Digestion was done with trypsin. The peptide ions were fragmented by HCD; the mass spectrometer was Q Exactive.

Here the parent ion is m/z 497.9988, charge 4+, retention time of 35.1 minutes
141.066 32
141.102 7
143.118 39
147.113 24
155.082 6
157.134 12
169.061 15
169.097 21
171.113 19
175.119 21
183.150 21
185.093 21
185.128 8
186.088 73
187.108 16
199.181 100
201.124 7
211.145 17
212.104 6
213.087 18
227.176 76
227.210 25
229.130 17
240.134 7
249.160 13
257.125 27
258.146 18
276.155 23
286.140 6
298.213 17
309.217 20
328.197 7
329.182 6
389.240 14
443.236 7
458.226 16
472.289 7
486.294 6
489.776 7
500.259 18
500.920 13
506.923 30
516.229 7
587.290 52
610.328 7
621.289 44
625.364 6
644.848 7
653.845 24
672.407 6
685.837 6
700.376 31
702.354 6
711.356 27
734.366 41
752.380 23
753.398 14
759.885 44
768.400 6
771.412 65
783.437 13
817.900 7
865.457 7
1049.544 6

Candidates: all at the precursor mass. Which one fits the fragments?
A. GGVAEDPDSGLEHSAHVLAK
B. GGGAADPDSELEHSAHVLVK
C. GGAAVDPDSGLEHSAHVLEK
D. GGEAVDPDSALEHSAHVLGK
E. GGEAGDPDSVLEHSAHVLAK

Option C: GGAAVDPDSGLEHSAHVLEK. b and y ion matches: 1 for A, 1 for B, 13 for C, 1 for D and 1 for E.

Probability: 99%
Annotated peaks:
- y1, 147.113
- b3, 186.088
- a4, 229.130
- b4, 257.125
- y2-H2O, 258.146
- y2, 276.155
- internal AVD, 286.140
- y3, 389.240
- y14+++, 506.923
- y11++, 610.328
- y5, 625.364
- y12-H2O++, 644.848
- y12++, 653.845
- y13-H2O++, 702.354
- y13++, 711.356
- y14++, 759.885
- y7, 783.437
- y9, 1049.544